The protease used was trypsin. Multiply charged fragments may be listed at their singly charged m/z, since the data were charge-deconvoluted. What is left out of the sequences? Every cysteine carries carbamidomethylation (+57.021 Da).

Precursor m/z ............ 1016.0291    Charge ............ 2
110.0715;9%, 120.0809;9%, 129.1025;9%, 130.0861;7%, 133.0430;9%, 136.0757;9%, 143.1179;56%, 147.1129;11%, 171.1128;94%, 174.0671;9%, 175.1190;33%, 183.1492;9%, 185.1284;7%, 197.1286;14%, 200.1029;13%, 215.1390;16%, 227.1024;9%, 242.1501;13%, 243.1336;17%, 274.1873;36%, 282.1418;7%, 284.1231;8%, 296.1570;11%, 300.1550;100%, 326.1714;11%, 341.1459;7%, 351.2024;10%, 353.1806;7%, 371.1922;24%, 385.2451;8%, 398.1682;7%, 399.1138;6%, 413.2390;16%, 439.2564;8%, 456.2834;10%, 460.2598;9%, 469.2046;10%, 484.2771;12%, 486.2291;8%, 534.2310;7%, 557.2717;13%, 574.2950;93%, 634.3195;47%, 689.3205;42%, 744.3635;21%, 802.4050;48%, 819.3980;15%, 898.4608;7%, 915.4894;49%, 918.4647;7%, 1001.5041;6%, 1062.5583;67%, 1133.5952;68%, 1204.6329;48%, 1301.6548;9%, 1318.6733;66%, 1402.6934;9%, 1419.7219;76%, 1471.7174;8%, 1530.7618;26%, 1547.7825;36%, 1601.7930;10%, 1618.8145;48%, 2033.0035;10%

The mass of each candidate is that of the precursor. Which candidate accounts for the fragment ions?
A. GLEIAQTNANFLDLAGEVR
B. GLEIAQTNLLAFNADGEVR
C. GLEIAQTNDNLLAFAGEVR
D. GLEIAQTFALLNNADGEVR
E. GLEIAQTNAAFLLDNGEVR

Best fit: E

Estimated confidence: near certain
Ions assigned: y1 at 175.1190; y2 at 274.1873; y5 at 574.2950; y6 at 689.3205; y7 at 802.4050; y8 at 915.4894; y9 at 1062.5583; y10 at 1133.5952; y11 at 1204.6329; y12 at 1318.6733; y13 at 1419.7219; y14 at 1547.7825; y15 at 1618.8145; b2 at 171.1128; b3 at 300.1550; b4 at 413.2390; b5 at 484.2771; b9 at 898.4608; y5-NH3 at 557.2717; y12-NH3 at 1301.6548; y13-NH3 at 1402.6934; y14-NH3 at 1530.7618; y15-NH3 at 1601.7930; b3-H2O at 282.1418; a2 at 143.1179; a4 at 385.2451; a5 at 456.2834; IA internal at 185.1284; AQ internal at 200.1029; LE-CO internal at 215.1390; LE internal at 243.1336; immonium F at 120.0809